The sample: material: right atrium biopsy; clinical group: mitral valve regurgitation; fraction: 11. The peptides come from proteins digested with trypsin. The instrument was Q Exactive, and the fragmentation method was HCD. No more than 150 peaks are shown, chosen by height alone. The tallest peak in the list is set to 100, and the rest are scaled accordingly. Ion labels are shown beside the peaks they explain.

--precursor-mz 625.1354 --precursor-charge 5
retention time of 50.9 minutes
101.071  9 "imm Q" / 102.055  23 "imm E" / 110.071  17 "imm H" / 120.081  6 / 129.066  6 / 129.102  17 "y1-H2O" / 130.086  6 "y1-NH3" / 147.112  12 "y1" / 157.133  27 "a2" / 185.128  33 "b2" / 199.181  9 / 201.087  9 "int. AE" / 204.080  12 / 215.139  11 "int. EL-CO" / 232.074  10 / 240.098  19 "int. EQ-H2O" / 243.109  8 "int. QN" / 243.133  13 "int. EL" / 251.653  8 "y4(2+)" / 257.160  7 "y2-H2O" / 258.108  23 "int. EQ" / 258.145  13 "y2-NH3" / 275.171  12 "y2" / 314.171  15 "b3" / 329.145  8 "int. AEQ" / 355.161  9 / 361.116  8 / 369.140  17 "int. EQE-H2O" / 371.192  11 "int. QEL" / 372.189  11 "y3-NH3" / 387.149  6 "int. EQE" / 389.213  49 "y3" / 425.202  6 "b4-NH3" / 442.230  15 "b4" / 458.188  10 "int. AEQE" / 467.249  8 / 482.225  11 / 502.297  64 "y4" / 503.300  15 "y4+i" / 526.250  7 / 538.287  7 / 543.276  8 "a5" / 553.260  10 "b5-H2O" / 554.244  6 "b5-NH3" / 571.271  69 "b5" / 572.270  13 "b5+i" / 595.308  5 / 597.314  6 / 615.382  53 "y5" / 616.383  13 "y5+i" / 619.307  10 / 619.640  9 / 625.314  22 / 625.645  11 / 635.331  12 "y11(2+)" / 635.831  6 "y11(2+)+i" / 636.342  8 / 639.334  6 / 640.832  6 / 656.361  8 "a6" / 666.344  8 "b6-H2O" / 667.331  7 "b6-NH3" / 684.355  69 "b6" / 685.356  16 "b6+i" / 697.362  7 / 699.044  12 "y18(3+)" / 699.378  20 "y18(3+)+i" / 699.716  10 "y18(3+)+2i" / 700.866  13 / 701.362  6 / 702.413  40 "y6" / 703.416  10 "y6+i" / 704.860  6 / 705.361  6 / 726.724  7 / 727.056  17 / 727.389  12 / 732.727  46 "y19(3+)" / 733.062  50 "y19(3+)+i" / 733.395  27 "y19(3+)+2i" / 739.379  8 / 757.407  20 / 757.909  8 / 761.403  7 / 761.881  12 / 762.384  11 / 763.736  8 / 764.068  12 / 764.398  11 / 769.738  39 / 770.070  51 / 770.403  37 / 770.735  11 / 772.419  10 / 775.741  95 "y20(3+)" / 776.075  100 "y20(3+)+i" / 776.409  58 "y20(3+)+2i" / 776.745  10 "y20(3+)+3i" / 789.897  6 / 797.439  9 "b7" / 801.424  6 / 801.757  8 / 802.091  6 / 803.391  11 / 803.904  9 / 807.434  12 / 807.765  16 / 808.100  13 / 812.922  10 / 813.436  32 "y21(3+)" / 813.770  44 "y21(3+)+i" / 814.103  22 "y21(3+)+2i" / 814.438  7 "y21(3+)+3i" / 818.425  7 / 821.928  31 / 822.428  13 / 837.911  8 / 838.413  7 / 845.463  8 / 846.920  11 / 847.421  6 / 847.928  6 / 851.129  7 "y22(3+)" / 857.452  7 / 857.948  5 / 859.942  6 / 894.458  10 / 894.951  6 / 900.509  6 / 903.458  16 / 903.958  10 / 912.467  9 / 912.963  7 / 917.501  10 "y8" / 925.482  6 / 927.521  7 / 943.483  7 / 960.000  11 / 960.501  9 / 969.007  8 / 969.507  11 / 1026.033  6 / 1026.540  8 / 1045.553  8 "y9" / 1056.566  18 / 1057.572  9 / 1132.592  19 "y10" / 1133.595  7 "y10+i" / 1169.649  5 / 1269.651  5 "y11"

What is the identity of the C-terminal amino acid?
Lysine, written K.

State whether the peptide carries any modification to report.
The answer is no.

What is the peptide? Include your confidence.
LAEQELIETSERVQLLHSQNTSLINQK [99%]

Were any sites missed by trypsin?
1, on the C-terminal side of R12.

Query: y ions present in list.
y1, y2, y3, y4, y5, y6, y8, y9, y10, y11, y18, y19, y20, y21 and y22.

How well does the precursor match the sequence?
Expected m/z 625.1356; deviation -0.3 ppm.

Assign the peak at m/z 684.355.
m/z 684.355 is due to b6, that is, the first 6 residues (LAEQEL), charge 1+.